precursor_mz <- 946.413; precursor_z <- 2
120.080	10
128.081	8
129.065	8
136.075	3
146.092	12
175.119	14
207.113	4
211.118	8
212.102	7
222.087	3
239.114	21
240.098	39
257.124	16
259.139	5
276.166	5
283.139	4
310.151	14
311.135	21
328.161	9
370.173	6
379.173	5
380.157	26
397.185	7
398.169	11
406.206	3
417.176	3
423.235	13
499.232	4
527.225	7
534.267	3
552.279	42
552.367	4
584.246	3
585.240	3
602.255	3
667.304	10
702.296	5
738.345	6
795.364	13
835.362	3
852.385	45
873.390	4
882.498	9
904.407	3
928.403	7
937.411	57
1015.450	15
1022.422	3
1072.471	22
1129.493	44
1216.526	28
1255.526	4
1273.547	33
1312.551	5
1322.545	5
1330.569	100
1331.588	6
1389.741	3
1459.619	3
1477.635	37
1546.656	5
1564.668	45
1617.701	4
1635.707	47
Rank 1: QQASFGGSGGYGGADEFTR (confident)
Modified residues: none
Formula: C80H114N24O30
Calculated mass: 1890.8133 Da
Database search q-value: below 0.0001
From protein: Uncharacterized protein (TGME49_232800, S8EZP4)
Location: 564-582
Residues whose order the peaks leave open: none
Annotated peaks: 1330.569 = y14; 937.411 = prec-H2O²⁺; 1635.707 = y17; 1564.668 = y16; 852.385 = y8; 1129.493 = y11; 552.279 = y4; 240.098 = b2-NH3; 1477.635 = y15; 1273.547 = y13; 1216.526 = y12; 1072.471 = y10; 311.135 = b3-NH3; 239.114 = b2-H2O; 257.124 = b2; 1015.450 = y9; 175.119 = y1; 310.151 = b3-H2O; 795.364 = y7; 423.235 = y3; 398.169 = b4-NH3; 667.304 = y5; 120.080 = immonium F; 328.161 = b3; 129.065 = int(GA); 397.185 = b4-H2O; 738.345 = y6; 276.166 = y2; 1312.551 = y14-H2O; 1322.545 = b15-H2O; 1546.656 = y16-H2O; 259.139 = y2-NH3; 1617.701 = y17-H2O; 1255.526 = y13-H2O; 602.255 = b6-NH3; 835.362 = y8-NH3; 136.075 = immonium Y; 534.267 = y4-H2O; 1459.619 = y15-H2O; 406.206 = y3-NH3

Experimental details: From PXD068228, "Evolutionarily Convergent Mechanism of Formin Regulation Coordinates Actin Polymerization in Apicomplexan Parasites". Sample source (organism): Toxoplasma gondii ME49. Experimental condition: strain: ME49; extract: in-gel tryptic digest. Proteolysis: trypsin. Spectra from Orbitrap Eclipse.